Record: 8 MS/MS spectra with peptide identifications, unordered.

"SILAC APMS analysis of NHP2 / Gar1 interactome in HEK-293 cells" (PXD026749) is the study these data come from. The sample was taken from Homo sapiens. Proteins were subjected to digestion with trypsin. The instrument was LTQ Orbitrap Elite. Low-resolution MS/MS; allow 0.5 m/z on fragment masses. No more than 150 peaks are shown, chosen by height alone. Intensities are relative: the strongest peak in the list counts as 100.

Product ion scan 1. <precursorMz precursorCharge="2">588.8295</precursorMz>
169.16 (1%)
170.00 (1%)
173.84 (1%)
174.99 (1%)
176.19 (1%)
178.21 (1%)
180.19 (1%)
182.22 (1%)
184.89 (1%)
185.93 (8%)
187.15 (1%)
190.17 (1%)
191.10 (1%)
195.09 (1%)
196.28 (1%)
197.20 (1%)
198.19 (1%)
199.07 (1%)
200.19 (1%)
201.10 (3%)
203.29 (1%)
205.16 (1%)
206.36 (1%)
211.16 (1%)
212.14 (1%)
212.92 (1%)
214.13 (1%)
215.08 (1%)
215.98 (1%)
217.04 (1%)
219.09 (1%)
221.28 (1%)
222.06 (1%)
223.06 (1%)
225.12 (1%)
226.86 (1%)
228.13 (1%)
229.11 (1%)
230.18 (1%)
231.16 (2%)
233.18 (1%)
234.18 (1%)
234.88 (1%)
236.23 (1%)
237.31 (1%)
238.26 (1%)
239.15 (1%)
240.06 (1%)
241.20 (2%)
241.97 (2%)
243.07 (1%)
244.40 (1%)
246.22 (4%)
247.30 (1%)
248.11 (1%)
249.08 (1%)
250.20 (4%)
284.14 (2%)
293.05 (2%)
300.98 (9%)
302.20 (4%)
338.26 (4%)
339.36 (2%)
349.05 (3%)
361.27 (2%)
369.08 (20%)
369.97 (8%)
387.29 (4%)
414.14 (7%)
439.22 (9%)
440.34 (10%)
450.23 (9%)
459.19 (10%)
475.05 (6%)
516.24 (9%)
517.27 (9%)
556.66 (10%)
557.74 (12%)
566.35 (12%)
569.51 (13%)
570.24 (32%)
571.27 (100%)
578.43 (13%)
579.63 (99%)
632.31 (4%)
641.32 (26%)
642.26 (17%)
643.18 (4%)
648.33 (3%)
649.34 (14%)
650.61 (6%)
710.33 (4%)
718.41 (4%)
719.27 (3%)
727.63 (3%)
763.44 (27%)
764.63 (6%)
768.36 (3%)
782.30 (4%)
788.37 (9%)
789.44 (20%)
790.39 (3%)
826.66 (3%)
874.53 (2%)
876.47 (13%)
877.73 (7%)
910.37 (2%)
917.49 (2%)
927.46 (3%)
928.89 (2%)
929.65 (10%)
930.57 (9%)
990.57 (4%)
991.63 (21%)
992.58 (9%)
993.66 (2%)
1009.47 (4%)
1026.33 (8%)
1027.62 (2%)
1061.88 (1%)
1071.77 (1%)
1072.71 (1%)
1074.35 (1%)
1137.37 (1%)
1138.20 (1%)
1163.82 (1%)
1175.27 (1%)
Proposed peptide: NADLNAQTVVK[+4.0251] 99%
PTMs: a SILAC label on K11
Theoretical neutral mass: 1175.6448 Da
Intensity explained: 37%
From protein: Protein PRRC2C (PRRC2C, Q9Y520)
Position in protein: 1516-1526
Assigned peaks:
  185.93 b2
  250.20 y2
  300.98 b3
  414.14 b4
  439.22 y8++
  450.23 y4
  578.43 y5
  579.63 prec-H2O++
  632.31 y6-NH3
  649.34 y6
  710.33 b7-NH3
  763.44 y7
  764.63 y7 13C
  876.47 y8
  910.37 b9-NH3
  927.46 b9
  991.63 y9
  992.58 y9 13C
  1009.47 b10-NH3
  1026.33 b10

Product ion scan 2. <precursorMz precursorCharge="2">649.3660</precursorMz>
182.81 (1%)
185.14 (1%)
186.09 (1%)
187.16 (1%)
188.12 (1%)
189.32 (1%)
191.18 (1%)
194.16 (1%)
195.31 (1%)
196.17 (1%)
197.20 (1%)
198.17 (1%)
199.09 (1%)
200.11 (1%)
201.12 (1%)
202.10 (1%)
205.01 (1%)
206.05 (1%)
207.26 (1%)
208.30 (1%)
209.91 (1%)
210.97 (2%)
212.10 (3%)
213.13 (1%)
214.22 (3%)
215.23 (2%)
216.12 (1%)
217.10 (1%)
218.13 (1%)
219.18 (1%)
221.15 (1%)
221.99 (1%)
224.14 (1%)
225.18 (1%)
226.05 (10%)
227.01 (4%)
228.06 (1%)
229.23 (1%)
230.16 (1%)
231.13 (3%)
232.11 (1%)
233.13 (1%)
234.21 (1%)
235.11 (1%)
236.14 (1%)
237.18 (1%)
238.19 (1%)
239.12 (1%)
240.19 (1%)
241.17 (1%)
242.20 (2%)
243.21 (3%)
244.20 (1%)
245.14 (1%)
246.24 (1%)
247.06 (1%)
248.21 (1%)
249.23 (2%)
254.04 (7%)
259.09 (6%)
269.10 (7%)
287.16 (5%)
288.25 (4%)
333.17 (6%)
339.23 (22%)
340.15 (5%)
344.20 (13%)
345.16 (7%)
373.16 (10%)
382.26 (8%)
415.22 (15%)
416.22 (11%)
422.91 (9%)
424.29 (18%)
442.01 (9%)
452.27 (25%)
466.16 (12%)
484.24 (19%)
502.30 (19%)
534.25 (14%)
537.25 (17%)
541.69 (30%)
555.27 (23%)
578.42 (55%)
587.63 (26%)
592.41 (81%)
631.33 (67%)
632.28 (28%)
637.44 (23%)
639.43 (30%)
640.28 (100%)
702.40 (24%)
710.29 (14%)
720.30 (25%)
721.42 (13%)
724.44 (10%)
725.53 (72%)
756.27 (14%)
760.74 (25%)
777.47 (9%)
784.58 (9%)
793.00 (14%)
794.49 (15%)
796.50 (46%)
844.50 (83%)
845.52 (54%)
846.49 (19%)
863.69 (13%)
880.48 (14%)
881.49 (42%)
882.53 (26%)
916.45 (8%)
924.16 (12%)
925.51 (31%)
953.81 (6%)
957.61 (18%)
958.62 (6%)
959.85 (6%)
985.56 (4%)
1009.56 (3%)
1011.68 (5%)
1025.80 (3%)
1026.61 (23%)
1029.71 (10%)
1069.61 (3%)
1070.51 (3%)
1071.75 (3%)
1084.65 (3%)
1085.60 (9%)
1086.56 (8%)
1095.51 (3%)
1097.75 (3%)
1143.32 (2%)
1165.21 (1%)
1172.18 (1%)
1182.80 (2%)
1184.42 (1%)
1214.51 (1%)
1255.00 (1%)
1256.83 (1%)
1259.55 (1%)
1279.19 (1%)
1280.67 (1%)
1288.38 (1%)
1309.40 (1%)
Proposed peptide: GTLTEAFPVLGGK[+8.0142] 99%
PTMs: a heavy SILAC label on K13
Theoretical neutral mass: 1296.7169 Da
Intensity explained: 34%
From protein: Tripeptidyl-peptidase 2 (TPP2, P29144)
Position in protein: 716-728
Assigned peaks:
  212.10 y2
  254.04 b3-H2O
  269.10 y3
  373.16 b4
  382.26 y4
  484.24 b5-H2O
  502.30 b5
  555.27 b6-H2O
  578.42 y6
  640.28 prec-H2O++
  702.40 b7-H2O
  720.30 b7
  721.42 b7 13C
  725.53 y7
  796.50 y8
  916.45 b9
  925.51 y9
  1009.56 y10-NH3
  1011.68 b10-H2O
  1026.61 y10
  1029.71 b10
  1069.61 b11-NH3
  1086.56 b11

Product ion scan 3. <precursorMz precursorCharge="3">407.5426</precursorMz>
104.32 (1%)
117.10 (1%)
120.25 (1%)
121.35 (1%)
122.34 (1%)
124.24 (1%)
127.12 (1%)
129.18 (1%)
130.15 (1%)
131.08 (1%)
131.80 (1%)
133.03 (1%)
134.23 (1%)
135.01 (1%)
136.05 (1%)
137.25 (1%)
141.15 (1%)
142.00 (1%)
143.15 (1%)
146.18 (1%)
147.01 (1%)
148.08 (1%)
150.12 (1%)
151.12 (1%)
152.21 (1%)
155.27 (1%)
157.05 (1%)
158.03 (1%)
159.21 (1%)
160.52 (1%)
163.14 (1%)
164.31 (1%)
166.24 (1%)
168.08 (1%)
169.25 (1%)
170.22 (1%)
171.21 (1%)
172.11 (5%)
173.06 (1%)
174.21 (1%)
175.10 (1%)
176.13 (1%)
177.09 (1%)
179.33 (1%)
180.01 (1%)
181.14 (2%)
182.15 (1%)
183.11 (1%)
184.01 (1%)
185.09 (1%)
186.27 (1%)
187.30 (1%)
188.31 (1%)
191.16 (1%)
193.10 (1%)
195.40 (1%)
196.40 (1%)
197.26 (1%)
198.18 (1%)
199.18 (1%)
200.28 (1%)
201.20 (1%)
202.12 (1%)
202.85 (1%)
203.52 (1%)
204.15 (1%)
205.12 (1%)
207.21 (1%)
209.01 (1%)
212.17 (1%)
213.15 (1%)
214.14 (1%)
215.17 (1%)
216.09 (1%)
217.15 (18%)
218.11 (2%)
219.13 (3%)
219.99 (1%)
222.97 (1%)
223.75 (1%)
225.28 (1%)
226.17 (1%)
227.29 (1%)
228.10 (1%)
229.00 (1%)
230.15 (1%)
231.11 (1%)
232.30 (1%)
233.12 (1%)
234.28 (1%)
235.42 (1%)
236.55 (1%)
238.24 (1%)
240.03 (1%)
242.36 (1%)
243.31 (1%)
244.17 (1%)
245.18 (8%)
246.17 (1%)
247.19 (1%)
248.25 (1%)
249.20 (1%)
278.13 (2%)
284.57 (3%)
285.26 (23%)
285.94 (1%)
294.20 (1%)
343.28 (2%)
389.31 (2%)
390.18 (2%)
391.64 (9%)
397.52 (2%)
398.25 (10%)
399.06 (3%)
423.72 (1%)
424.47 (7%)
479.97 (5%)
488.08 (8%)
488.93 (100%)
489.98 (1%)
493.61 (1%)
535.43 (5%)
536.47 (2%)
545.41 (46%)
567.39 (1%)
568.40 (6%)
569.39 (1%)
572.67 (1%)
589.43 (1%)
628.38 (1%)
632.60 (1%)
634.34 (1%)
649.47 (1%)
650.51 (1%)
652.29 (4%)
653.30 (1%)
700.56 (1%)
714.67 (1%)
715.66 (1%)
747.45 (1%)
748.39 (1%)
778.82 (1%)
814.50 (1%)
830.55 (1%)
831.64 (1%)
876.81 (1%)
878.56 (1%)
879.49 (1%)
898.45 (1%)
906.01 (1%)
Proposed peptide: MIEYDPER[+6.0201]R[+6.0201] 99%
PTMs: a heavy SILAC label on R8 and a heavy SILAC label on R9
Theoretical neutral mass: 1219.6058 Da
Intensity explained: 71%
From protein: H/ACA ribonucleoprotein complex subunit DKC1 (DKC1, O60832)
Position in protein: 204-212
Assigned peaks:
  172.11 y2++
  181.14 y1
  217.15 a2
  245.18 b2
  285.26 y4++
  424.47 y6++
  479.97 y7-H2O++
  488.93 y7++
  545.41 y8++
  652.29 b5
  653.30 b5 13C

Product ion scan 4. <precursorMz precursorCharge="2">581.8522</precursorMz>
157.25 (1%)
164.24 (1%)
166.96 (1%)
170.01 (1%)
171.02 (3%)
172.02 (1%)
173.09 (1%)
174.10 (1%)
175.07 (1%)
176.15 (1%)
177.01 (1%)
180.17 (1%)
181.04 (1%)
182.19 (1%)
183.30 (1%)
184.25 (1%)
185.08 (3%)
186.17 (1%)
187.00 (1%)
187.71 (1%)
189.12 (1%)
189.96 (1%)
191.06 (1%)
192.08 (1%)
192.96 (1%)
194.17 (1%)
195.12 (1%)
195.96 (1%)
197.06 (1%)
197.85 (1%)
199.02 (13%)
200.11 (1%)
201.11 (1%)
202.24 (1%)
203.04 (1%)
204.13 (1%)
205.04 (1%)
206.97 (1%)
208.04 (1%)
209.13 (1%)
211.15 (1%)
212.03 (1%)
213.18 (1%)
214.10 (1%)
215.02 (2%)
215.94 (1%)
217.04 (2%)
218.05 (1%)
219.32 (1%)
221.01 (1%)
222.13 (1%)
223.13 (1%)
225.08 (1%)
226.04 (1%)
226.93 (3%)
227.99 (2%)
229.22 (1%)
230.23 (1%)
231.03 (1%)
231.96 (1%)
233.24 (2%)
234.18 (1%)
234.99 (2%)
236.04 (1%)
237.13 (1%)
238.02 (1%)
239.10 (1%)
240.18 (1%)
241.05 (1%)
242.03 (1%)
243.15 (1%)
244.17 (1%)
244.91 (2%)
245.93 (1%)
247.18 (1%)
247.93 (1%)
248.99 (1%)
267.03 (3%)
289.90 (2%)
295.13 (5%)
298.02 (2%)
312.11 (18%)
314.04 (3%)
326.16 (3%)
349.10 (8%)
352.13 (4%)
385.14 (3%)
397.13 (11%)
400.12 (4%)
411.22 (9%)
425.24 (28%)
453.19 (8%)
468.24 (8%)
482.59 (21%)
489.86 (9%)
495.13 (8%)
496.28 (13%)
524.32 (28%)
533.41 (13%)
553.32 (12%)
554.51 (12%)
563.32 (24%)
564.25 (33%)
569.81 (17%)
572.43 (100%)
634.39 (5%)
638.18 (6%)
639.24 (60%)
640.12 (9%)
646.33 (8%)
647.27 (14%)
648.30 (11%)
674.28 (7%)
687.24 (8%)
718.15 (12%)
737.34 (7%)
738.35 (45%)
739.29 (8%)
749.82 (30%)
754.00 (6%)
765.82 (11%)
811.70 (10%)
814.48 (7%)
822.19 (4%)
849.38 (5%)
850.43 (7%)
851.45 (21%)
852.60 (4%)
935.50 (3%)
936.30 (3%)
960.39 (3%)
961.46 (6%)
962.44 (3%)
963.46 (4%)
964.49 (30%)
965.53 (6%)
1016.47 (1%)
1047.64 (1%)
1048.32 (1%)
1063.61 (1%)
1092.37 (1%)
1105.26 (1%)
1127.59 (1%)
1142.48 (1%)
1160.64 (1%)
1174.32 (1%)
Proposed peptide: VVLIVGETGSGK[+4.0251] 99%
PTMs: a SILAC label on K12
Theoretical neutral mass: 1161.6907 Da
Intensity explained: 53%
From protein: 3'-5' RNA helicase YTHDC2 (YTHDC2, Q9H6S0)
Position in protein: 211-222
Assigned peaks:
  171.02 a2
  199.02 b2
  295.13 y3
  312.11 b3
  352.13 y4
  425.24 b4
  453.19 y5
  496.28 a5
  524.32 b5
  553.32 a6
  563.32 b6-H2O
  572.43 prec-H2O++
  639.24 y7
  640.12 y7 13C
  738.35 y8
  739.29 y8 13C
  850.43 b9-H2O
  851.45 y9
  852.60 y9 13C
  964.49 y10
  965.53 y10 13C

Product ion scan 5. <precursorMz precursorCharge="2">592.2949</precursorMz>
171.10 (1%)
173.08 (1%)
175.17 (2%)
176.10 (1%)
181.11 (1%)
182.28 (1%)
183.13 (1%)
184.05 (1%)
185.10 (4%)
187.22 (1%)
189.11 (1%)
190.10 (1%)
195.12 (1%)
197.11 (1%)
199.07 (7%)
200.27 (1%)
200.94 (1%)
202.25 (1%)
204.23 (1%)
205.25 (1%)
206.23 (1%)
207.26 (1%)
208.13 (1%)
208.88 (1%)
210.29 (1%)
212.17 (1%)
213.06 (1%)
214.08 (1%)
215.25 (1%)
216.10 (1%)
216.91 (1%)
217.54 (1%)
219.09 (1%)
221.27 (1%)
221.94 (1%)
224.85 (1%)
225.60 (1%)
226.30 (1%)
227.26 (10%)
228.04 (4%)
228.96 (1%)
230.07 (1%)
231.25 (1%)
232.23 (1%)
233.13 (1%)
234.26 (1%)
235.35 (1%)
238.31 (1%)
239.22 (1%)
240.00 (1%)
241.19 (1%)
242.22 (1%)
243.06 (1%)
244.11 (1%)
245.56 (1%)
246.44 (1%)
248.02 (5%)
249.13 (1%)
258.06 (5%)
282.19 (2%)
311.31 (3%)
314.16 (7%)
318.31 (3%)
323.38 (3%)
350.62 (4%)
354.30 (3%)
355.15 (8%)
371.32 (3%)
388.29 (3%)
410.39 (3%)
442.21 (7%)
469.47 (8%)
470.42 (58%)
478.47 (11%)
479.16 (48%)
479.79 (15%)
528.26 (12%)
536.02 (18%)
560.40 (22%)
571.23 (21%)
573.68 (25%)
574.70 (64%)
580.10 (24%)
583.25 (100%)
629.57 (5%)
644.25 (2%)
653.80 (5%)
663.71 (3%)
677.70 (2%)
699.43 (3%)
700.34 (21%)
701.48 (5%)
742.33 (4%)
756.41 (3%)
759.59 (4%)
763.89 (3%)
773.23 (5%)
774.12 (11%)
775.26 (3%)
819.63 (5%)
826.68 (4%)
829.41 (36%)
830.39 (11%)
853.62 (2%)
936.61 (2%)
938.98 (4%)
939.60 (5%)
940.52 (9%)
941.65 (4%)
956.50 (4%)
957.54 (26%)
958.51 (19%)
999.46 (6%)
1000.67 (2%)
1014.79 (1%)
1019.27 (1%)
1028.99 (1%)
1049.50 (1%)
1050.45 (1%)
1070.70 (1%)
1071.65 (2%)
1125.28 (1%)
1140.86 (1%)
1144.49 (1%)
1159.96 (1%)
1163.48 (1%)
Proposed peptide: LLQEEEQER[+10.0083] 99%
PTMs: a heavy SILAC label on R9
Theoretical neutral mass: 1182.5756 Da
Intensity explained: 53%
From protein: Insulin receptor substrate 4 (IRS4, O14654)
Position in protein: 1074-1082
Assigned peaks:
  185.10 y1
  227.26 b2
  314.16 y2
  355.15 b3
  442.21 y3
  470.42 y7-H2O++
  479.16 y7++
  536.02 y8++
  571.23 y4
  583.25 prec-H2O++
  700.34 y5
  701.48 y5 13C
  742.33 b6
  829.41 y6
  830.39 y6 13C
  957.54 y7
  958.51 y7 13C
  999.46 b8

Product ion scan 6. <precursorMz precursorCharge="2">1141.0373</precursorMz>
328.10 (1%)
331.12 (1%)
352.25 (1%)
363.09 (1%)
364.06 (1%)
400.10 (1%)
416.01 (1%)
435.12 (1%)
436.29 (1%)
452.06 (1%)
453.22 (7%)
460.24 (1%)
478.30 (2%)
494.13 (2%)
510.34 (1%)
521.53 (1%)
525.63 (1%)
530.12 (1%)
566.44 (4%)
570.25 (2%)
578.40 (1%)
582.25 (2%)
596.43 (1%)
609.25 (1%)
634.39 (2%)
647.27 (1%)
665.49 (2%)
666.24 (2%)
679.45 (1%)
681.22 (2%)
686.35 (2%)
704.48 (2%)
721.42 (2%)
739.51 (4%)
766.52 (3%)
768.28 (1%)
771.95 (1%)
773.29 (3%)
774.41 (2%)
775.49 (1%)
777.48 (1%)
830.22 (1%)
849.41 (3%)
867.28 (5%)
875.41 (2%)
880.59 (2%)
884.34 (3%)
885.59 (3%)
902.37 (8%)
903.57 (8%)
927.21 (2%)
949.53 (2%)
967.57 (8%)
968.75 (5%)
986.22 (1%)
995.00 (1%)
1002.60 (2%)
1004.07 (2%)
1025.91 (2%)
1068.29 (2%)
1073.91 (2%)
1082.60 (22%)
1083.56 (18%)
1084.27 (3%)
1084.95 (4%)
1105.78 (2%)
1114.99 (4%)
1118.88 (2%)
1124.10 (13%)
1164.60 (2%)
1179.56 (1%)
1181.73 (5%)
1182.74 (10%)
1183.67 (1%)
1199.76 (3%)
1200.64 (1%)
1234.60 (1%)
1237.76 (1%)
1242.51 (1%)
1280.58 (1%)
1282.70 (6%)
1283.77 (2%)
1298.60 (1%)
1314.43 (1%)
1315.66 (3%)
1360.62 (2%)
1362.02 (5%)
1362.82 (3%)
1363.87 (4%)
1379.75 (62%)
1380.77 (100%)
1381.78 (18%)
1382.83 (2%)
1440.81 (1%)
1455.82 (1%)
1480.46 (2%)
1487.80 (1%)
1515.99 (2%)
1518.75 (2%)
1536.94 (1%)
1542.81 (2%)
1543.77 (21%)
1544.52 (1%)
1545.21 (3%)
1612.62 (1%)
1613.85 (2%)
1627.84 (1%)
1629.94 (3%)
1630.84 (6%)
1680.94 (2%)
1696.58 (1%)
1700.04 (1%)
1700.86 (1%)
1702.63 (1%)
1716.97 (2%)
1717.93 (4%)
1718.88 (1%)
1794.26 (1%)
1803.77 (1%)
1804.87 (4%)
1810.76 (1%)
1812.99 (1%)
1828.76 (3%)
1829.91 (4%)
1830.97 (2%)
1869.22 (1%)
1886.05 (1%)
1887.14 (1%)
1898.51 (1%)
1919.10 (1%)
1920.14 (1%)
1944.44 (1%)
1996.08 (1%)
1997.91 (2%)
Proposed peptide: FQSDSSSYPTVDSNSLLGQSR[+6.0201] 99%
PTMs: a heavy SILAC label on R21
Theoretical neutral mass: 2280.0602 Da
Intensity explained: 33%
From protein: Serine/arginine repetitive matrix protein 2 (SRRM2, Q9UQ35)
Position in protein: 1138-1158
Assigned peaks:
  453.22 y4
  478.30 b4
  566.44 y5
  739.51 b7
  766.52 y7
  880.59 y8
  884.34 b8-H2O
  902.37 b8
  967.57 y9
  968.75 y9 13C
  1082.60 y10
  1083.56 y10 13C
  1164.60 y11-NH3
  1181.73 y11
  1282.70 y12
  1283.77 y12 13C
  1379.75 y13
  1542.81 y14
  1629.94 y15
  1828.76 b17
  1829.91 b17 13C

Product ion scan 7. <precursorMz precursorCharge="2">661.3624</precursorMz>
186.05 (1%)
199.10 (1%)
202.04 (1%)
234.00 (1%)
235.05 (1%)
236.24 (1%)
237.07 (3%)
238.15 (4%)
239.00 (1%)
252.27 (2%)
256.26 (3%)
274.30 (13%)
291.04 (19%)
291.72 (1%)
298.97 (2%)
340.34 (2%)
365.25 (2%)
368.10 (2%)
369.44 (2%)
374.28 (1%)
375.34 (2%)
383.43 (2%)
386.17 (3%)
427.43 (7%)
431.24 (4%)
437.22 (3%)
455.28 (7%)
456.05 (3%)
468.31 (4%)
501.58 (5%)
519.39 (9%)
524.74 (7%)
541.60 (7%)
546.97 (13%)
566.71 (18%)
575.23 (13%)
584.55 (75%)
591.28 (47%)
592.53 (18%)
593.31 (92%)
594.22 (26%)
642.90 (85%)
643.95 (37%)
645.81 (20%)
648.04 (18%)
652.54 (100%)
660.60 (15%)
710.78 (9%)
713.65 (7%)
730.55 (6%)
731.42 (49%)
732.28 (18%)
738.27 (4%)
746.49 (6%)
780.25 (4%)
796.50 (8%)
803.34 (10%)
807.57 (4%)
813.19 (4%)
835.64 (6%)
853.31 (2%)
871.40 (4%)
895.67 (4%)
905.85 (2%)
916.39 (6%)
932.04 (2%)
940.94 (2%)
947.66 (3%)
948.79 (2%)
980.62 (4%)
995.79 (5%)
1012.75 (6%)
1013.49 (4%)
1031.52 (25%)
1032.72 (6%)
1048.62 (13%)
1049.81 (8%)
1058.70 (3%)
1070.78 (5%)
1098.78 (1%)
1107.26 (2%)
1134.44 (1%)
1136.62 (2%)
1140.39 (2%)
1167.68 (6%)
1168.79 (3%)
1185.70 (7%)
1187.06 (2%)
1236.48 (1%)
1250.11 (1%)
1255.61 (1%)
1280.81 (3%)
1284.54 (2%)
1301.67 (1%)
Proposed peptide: K[+8.0142]HTTDPDIDK[+8.0142]K[+8.0142] 99%
PTMs: a heavy SILAC label on K1, a heavy SILAC label on K10 and a heavy SILAC label on K11
Theoretical neutral mass: 1320.7100 Da
Intensity explained: 51%
From protein: Serine/threonine-protein kinase RIO1 (RIOK1, Q9BRS2)
Position in protein: 522-532
Assigned peaks:
  256.26 b2-H2O
  274.30 b2 or y2-NH3
  375.34 b3
  519.39 y4
  524.74 y9++
  584.55 b10++ or y10-H2O++
  591.28 b5
  593.31 y10++
  652.54 prec-H2O++
  731.42 y6
  732.28 y6 13C
  803.34 b7
  916.39 b8
  947.66 y8
  1013.49 b9-H2O
  1031.52 b9
  1032.72 b9 13C
  1048.62 y9
  1049.81 y9 13C
  1185.70 y10

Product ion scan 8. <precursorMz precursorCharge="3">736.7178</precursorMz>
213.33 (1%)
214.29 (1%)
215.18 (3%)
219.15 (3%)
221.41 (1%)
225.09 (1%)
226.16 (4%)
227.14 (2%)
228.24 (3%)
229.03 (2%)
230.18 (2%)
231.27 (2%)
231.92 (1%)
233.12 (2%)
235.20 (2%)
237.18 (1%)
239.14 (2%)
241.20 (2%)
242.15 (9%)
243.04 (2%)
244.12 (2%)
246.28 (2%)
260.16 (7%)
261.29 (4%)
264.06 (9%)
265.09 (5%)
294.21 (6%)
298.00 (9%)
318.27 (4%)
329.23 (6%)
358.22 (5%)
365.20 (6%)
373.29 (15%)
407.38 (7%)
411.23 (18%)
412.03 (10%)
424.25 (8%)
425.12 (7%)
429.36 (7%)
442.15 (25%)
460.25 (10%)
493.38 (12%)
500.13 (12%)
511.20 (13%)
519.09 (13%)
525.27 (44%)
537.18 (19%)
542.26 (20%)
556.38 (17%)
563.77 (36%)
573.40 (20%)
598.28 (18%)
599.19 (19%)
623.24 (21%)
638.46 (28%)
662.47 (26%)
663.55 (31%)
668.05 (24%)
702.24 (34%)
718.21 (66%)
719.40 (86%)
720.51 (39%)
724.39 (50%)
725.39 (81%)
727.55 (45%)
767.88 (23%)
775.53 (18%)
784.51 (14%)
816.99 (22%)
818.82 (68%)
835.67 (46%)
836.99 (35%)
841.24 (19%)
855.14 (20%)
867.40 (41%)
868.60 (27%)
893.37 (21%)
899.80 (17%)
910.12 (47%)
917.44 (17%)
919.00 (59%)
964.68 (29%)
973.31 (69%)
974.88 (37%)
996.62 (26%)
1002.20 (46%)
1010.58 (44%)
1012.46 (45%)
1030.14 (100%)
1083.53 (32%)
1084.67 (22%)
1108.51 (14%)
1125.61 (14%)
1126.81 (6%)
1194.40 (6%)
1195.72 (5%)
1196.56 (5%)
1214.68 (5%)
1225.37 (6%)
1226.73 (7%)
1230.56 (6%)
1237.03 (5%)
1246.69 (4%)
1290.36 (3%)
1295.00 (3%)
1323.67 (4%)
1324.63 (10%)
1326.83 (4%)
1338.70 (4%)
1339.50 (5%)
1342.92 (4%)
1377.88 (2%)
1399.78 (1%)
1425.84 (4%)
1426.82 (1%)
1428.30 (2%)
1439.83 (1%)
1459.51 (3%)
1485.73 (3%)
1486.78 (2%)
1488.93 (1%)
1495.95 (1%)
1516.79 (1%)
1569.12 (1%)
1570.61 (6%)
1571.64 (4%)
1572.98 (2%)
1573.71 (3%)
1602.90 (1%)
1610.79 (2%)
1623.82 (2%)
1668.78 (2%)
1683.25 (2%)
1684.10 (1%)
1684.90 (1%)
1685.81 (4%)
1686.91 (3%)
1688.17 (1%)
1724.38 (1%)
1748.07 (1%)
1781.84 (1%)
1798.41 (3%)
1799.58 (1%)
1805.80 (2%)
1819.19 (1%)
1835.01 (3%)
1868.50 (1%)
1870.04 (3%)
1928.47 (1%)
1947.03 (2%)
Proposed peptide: STAISLFYELSENDLNFIK[+4.0251] 99%
PTMs: a SILAC label on K19
Theoretical neutral mass: 2207.1300 Da
Intensity explained: 39%
From protein: Elongation factor 2 (EEF2, P13639)
Position in protein: 72-90
Assigned peaks:
  242.15 b3-H2O
  260.16 b3
  264.06 y2
  373.29 b4
  411.23 y3
  442.15 b5-H2O or b8++
  460.25 b5
  525.27 y4
  542.26 y9++
  563.77 b10++
  573.40 b6
  599.19 y10++
  638.46 y5
  662.47 b12-H2O++
  663.55 y11++
  719.40 b13-H2O++
  818.82 y13++
  867.40 y7
  899.80 b16++
  973.31 b17++
  974.88 y16++
  996.62 y8
  1010.58 y17++
  1012.46 b9
  1083.53 y9
  1084.67 y9 13C
  1125.61 b10
  1126.81 b10 13C
  1323.67 b12-H2O
  1570.61 b14
  1571.64 b14 13C